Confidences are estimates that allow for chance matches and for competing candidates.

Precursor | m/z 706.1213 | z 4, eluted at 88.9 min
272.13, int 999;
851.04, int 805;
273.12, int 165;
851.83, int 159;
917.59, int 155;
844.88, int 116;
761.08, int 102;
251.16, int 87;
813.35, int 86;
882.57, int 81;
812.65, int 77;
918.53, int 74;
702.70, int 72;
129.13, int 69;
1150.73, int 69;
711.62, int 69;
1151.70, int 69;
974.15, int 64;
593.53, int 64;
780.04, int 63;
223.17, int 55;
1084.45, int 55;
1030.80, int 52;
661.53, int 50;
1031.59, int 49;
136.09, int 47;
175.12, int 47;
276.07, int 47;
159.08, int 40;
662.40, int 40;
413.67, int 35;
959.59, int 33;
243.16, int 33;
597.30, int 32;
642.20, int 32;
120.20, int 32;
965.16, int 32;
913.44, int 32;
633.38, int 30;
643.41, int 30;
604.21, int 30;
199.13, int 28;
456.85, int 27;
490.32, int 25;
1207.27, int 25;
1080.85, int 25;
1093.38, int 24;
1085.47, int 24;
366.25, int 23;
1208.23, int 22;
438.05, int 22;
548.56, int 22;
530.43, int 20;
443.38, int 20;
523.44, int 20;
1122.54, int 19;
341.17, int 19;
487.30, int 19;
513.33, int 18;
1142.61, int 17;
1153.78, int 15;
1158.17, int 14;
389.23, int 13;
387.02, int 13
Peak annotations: y2 (272.13) | b22 3+ (851.04) | b16 2+ (917.59) | b22-H2O 3+ (844.88) | b13 2+ (761.08) | b2 (251.16) | a2 (223.17) | b9 (1084.45) | y1 (175.12) | b5 (642.20) | immonium F (120.20) | y5 (633.38) | b9 M+1 (1085.47) | b3 (366.25) | y9 2+ (530.43)
Candidate: HLDFESQQVHTVVLEALNKFVDPR
Est. probability: 99%
Mods: none
Chemical formula: C127H197N35O38
Theoretical neutral mass: 2820.4559 Da
Error: +0.1 ppm
Matched intensity: 54%
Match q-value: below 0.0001
Protein: Cadherin-22 (Cdh22, Q9WTP5)
Protein's organism: Mus musculus
Observed mass: 2820.456 Da

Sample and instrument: The sample derives from Mus musculus. Recorded for this sample: strain: Swiss; material: brain synaptic membrane fraction; time: postnatal day 15. Proteins were proteolysed with trypsin. Mass spectrometer: Orbitrap Fusion. Fragmentation method: HCD. Expect fragment mass errors of up to 0.5 m/z.